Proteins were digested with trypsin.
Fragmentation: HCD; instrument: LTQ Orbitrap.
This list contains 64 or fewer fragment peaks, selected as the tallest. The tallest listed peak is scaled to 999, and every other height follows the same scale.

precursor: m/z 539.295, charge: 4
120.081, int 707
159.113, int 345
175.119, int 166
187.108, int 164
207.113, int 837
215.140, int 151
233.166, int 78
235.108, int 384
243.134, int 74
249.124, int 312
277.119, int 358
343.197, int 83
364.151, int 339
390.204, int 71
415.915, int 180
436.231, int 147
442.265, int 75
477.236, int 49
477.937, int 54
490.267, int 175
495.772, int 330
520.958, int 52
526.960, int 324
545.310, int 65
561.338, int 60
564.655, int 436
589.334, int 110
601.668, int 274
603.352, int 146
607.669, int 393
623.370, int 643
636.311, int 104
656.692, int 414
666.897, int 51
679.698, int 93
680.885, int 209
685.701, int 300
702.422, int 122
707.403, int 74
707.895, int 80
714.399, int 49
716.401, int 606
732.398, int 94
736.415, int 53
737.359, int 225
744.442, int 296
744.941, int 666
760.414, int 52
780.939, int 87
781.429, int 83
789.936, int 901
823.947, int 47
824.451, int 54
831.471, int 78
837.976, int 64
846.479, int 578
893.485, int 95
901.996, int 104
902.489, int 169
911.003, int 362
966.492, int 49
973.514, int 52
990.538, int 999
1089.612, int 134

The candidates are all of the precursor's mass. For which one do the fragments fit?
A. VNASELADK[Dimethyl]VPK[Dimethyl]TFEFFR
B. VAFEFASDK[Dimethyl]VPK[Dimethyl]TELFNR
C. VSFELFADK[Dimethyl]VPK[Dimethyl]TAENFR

C

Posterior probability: 90%
Matched peaks: y8 (990.538) | y13++ (789.936) | int SF-CO (207.113) | immonium F (120.081) | y10++ (623.370) | y12++ (716.401) | y14++ (846.479) | y14+++ (564.655) | y16+++ (656.692) | y15+++ (607.669) | int SF (235.108) | y15++ (911.003) | int FE (277.119) | a2 (159.113) | int SFE (364.151) | y8++ (495.772) | y13+++ (526.960) | int FE-CO (249.124) | y17+++ (685.701) | y6 (737.359) | y11++ (680.885) | y10+++ (415.915) | int FADK[Dimethyl] (490.267) | y15-NH3++ (902.489) | y1 (175.119) | b2 (187.108) | int EL-CO (215.140) | y3 (436.231) | y9 (1089.612) | y15-H2O++ (901.996) | y5 (636.311) | y7 (893.485) | y13-H2O++ (780.939) | int ADK[Dimethyl] (343.197) | y13-NH3++ (781.429) | y12-NH3++ (707.895) | int ADK[Dimethyl]V (442.265) | int EL (243.134) | y12-H2O++ (707.403) | int FEL (390.204) | y9++ (545.310) | y12+++ (477.937) | y8-NH3 (973.514) | int SFEL (477.236)